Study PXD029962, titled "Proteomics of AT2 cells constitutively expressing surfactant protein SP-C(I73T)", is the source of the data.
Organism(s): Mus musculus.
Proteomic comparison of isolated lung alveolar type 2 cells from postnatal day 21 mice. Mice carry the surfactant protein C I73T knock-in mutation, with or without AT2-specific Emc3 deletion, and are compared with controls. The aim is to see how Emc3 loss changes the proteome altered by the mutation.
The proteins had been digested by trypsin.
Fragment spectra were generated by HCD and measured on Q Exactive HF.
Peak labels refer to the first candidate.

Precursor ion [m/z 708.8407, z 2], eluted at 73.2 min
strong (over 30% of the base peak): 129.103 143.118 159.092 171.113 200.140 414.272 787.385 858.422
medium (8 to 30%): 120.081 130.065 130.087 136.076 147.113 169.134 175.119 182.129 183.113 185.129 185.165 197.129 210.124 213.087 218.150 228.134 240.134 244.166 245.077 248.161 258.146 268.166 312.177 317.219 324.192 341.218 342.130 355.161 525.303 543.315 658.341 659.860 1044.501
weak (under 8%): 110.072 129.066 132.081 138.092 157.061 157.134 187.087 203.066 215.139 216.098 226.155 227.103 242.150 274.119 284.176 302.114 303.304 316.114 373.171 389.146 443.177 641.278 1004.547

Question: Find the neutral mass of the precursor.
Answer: Neutral mass: 1415.667 Da; formula: (m/z − 1.00728) × 2.

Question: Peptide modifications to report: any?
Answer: No, nothing to report.

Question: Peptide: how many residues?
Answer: Number of residues: 13.

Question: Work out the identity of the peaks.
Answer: y1 +K = 147.113; y2 +A = 218.150; y3 +V = 317.219; y4 +P = 414.272; y5 +E = 543.315; y6 +D = 658.341; y7 +E = 787.385; y8 +A = 858.422; y9 +W = 1044.501; b2 +GL = 171.113; b3 +S = 258.146; b4 +D = 373.171; y1-H2O = 129.103; y1-NH3 = 130.087; y2-H2O = 200.140; y5-H2O = 525.303; b3-H2O = 240.134; b4-H2O = 355.161; a2 = 143.118; PV-CO internal = 169.134; PV internal = 197.129; SD internal = 203.066; EP internal = 227.103; ED internal = 245.077; PVA internal = 268.166; DW-CO internal = 274.119; DW internal = 302.114; AED internal = 316.114; DEP internal = 342.130; SDW internal = 389.146; immonium W = 159.092

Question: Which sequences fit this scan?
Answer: GLSDWAEDEPVAK (0.99)

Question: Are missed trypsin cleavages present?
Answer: Count: 0.

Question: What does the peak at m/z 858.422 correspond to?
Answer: m/z 858.422 represents y8, namely the last 8 residues (AEDEPVAK), charge 1+.